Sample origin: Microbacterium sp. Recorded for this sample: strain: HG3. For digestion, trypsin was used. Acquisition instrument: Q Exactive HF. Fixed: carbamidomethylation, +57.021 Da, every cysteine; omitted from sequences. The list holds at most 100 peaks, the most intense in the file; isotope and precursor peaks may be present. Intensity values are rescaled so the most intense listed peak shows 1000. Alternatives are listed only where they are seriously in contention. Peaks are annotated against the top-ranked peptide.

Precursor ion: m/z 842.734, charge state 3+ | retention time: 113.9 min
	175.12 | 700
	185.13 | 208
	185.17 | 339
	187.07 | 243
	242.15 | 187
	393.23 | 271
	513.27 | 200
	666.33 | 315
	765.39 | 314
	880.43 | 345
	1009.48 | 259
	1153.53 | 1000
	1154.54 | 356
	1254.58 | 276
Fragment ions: 175.12 is y1 | 393.23 is y3 | 666.33 is y5 | 765.39 is y6 | 880.43 is y7 | 1009.48 is y8 | 1153.53 is y10 | 1254.58 is y11 | 185.13 is b2 | 242.15 is b3 | 513.27 is b6 | 187.07 is int(GE) | 1154.54 is y10 13C
Call: ALGEAAVIDPGMFTGSEDVSWFAR - strong, 90%
Matched intensity: 93%
Backbone bonds with an ion: 11 of 23
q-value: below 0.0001
Observed mass: 2525.180 Da
Stretches of unproven order: A1-L2, E4-A6, V7-F13, G15-S16, S20-W21, F22-A23